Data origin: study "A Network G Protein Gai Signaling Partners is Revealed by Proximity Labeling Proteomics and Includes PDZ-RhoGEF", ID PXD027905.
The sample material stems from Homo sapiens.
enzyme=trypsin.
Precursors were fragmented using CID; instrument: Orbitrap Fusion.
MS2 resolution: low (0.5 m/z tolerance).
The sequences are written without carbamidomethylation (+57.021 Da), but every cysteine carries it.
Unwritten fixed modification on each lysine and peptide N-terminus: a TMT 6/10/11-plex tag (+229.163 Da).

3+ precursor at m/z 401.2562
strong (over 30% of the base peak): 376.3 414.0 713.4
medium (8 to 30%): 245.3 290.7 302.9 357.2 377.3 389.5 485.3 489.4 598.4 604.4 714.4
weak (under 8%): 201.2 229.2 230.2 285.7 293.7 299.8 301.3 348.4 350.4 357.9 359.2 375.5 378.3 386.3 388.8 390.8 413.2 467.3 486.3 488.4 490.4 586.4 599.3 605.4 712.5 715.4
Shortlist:
  APSLDIK (near certain)
Mods: only the fixed ones; Elemental formula: C49[13C]8H98N10[15N]2O15; Mass error: -1.3 ppm; Intensity explained: 87%; Bonds covered: 5 of 6; From protein: Neuroblast differentiation-associated protein AHNAK (AHNAK, Q09666); Precursor neutral mass: 1200.747 Da
Peak identities: 376.3: y1; 414.0: b6++; 713.4: b5; 357.2: b5++; 598.4: b4; 245.3: y2++; 489.4: y2; 302.9: y3++; 714.4: b5 13C; 377.3: y1 13C; 485.3: b3; 604.4: y3; 290.7: b4-H2O++; 299.8: b4++; 467.3: b3-H2O; 599.3: b4 13C; 586.4: y3-H2O; 350.4: y4-H2O++; 490.4: y2 13C; 301.3: b1; 605.4: y3 13C; 486.3: b3 13C